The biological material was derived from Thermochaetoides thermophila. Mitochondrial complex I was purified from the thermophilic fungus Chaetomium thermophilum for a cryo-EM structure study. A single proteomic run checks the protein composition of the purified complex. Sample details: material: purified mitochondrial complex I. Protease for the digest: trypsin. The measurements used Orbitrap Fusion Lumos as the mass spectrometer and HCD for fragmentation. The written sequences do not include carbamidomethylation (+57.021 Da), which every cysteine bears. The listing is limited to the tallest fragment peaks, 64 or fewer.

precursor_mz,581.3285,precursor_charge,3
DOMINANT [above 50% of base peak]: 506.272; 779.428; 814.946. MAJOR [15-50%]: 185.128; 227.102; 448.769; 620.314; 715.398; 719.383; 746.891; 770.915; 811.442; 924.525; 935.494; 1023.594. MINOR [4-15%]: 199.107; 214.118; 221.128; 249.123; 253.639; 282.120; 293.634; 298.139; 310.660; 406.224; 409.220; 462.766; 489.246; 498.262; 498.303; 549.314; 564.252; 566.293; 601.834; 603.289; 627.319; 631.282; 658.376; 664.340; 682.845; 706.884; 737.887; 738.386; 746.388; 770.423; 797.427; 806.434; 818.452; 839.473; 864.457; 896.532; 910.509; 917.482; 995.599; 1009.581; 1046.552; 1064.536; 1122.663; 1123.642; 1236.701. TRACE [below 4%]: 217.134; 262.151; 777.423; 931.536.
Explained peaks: y2 +SR at 262.151, y3 +F at 409.220, y4 +P at 506.272, y4++ at 253.639, y5 +N at 620.314, y5++ at 310.660, y6 +V at 719.383, y7 +V at 818.452, y8 +L at 931.536, y10++ +RD at 601.834, y11++ +I at 658.376, y12++ +N at 715.398, y13++ +Q at 779.428, y14++ +A at 814.946, b2 +IA at 185.128, b7 at 811.442, b7++ at 406.224, b8 +L at 924.525, b8++ at 462.766, b9 +V at 1023.594, b10 +V at 1122.663, b11 +N at 1236.701, y4-NH3 at 489.246, y5-NH3 at 603.289, y12-NH3++ at 706.884, y13-H2O++ at 770.423, y13-NH3++ at 770.915, y14-NH3++ at 806.434, a8 at 896.532, a9 at 995.599, int(VN) at 214.118, int(IRDL) at 498.303
Matches:
1. IAQNIRDLVVNPFSR, 99%
Modified residues: none | Elemental formula: C77H128N24O22 | Monoisotopic mass: 1740.9635 Da | Precursor error: +0.1 ppm | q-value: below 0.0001 | Taxon: Chaetomium thermophilum | Order not fixed by the main ion series: R6-D7, S14-R15